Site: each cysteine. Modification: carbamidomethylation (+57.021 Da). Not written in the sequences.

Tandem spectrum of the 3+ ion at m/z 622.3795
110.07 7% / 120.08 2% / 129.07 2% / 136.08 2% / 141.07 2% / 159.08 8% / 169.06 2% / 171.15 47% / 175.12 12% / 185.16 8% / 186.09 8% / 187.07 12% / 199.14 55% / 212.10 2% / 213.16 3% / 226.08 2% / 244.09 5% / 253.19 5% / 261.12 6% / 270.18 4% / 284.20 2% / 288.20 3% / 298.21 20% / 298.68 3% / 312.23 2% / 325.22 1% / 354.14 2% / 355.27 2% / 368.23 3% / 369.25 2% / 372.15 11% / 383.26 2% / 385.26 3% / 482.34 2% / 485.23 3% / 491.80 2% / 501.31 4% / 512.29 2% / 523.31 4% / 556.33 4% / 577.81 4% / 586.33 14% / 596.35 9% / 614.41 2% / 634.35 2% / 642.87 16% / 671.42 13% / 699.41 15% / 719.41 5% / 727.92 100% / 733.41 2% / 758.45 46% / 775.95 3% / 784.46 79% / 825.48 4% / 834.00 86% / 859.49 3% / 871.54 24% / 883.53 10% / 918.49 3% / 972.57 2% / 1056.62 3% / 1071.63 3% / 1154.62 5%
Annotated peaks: 175.12 y1+ +R | 288.20 y2+ +L | 385.26 y3+ +P | 596.35 y5+ +PN | 298.68 y5++ | 733.41 y6+ +H | 918.49 y8+ +GQ | 586.33 y10++ +PR | 642.87 y11++ +L | 699.41 y12++ +L | 727.92 y13++ +G | 784.46 y14++ +L | 523.31 y14+++ | 834.00 y15++ +V | 556.33 y15+++ | 883.53 y16++ +V | 199.14 b2+ +VV | 298.21 b3+ +V | 368.23 y3-NH3+ | 1154.62 y10-NH3+ | 577.81 y10-NH3++ | 634.35 y11-NH3++ | 719.41 y13-NH3++ | 775.95 y14-NH3++ | 825.48 y15-NH3++ | 171.15 a2+ | 185.16 int. VL-CO | 186.09 int. GQ | 212.10 int. PN | 213.16 int. VL | 270.18 int. VLG | 284.20 int. LGL | 312.23 int. VVL | 369.25 int. VVLG | 110.07 immonium H
Candidate peptides:
  VVVLGLLPRGQHPNPLR [99%]
PTMs: none
Chemical formula: C85H145N27O20
Calculated monoisotopic mass: 1864.1159 Da
Explained intensity: 76%
Source protein: Platelet-activating factor acetylhydrolase IB subunit alpha1 (PAFAH1B3, Q15102)
Neutral mass: 1864.117 Da
Stretches of unproven order: P8-R9, G10-Q11, P13-N14

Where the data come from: The sample originates from Homo sapiens. Peptides were generated by digestion with trypsin. Frag. method: HCD.